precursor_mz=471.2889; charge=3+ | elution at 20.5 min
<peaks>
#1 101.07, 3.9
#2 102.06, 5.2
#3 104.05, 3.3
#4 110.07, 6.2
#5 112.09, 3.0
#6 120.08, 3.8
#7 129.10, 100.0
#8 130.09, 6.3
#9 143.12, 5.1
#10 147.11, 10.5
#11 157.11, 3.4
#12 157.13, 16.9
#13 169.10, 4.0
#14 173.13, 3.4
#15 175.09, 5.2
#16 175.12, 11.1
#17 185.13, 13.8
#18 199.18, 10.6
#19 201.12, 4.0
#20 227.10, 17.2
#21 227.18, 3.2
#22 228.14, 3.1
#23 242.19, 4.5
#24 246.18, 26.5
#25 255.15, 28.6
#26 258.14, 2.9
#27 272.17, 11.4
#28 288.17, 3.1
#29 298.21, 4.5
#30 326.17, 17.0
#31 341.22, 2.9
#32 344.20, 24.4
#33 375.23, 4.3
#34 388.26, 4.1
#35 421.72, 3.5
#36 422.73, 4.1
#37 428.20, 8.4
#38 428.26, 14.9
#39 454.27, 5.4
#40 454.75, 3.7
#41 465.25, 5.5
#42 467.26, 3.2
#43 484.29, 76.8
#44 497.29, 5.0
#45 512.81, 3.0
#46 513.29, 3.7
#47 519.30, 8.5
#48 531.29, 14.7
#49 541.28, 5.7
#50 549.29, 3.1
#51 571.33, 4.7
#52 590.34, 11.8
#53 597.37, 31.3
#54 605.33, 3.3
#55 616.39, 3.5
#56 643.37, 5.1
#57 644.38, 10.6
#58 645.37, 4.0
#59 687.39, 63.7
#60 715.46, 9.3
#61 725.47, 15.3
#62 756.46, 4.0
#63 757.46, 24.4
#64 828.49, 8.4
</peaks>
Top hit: RVIDLKPAMQLK
Estimated confidence: near certain
Runners-up: nothing close
Mods: none
Formula: C63H114N18O16S
Monoisotopic mass: 1410.8381 Da
Mass error: +4.8 ppm
Neutral mass: 1410.845 Da
Annotated peaks: y1 147.11, y3 388.26, y4 519.30, y5 590.34, y6 687.39, y6++ 344.20, b4 484.29, b5 597.37, b6 725.47, b9++ 512.81, y1-H2O 129.10, y1-NH3 130.09, y2-H2O 242.19, b2-NH3++ 120.08, b4-NH3 467.26, int(PAMQ) 428.20, int(DLKP) 454.27, int(PAMQL) 541.28, Q immonium 101.07, M immonium 104.05, R-NH3 immonium 112.09

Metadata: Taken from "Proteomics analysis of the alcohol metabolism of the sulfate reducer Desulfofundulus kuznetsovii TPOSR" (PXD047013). Sample species: Desulfofundulus sp. TPOSR. Enzyme used for proteolysis: trypsin. Mass spectrometer: Orbitrap Exploris 480. Fragmentation method: HCD.